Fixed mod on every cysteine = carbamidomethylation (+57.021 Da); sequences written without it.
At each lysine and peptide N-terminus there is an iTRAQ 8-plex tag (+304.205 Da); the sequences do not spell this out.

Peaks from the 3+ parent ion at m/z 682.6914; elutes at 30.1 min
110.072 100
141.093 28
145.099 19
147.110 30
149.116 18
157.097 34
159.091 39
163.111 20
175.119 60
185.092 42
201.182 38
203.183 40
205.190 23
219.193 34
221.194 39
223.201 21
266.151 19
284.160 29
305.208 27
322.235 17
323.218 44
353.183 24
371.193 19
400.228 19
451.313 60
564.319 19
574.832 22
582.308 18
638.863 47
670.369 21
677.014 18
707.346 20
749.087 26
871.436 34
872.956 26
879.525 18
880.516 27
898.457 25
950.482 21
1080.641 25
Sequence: GSEEPDRYVILGNHR (60%)
Measured neutral mass: 2045.052 Da
Ions assigned: 110.07 = imm. H | 175.12 = y1 | 670.37 = y11++ | 707.35 = b4 | 564.32 = y9++ | 677.01 = precursor-NH3+++

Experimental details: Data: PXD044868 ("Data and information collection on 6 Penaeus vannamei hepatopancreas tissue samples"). Taxonomy: Penaeus vannamei. Recorded for this sample: material: hepatopancreas; treatment: white spot syndrome virus infection; time: 12 h post infection. The protein sample was treated with trypsin for digestion. Spectrometer: Q Exactive HF.